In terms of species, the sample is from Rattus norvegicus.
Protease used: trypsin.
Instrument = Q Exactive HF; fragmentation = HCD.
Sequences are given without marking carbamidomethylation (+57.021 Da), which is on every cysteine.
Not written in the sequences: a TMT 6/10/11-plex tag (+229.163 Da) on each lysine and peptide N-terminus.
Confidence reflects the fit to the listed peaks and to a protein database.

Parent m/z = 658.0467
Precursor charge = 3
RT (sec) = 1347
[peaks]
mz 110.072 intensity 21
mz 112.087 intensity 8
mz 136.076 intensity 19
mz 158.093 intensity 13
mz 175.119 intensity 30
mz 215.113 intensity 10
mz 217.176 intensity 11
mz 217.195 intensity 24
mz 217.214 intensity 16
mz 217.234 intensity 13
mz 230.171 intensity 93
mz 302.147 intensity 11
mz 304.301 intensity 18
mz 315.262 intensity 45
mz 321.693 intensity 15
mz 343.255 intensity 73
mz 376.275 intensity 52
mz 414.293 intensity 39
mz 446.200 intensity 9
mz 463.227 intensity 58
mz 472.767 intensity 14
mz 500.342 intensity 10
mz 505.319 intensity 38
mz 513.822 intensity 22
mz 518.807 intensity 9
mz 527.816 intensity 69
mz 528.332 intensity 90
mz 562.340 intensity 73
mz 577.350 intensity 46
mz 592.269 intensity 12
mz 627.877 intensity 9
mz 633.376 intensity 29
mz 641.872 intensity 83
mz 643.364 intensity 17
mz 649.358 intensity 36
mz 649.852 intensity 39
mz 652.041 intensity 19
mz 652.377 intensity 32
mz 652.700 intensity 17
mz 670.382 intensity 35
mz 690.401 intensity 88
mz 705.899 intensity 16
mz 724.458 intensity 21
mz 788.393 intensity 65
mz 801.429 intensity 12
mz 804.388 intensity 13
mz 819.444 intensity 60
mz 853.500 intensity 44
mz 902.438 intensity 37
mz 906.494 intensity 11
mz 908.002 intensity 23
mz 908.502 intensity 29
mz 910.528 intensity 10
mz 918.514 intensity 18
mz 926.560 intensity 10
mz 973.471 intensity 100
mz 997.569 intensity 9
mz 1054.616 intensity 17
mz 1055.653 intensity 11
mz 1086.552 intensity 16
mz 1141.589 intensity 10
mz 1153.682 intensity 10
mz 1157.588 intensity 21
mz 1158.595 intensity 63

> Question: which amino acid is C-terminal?
K, that is, lysine.

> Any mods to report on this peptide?
No, none.

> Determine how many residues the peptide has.
15 residues in total.

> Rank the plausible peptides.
{"LRPAATSQVEGAGEK": "99%"}

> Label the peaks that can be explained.
230.171: tag ion
690.401: y5
641.872: b10++
343.255: b1
562.340: y3
527.816: b8++
819.444: y6
376.275: y1
577.350: b9++
315.262: a1
505.319: y2
670.382: b11++
652.377: precursor-NH3+++
633.376: y4
652.041: precursor-H2O+++
918.514: y7
1054.616: b8
705.899: b12++
801.429: y6-H2O
1153.682: b9
926.560: b7
518.807: b8-H2O++
112.087: immonium R-NH3
Another precursor seems to contribute: IANPVEGSSGR (2+, m/z 658.36): y1 175.119, b2 414.293, y5 463.227, b3 528.332, y6 592.269, b5 724.458, y8 788.393, b6 853.500, y9 902.438, y10 973.471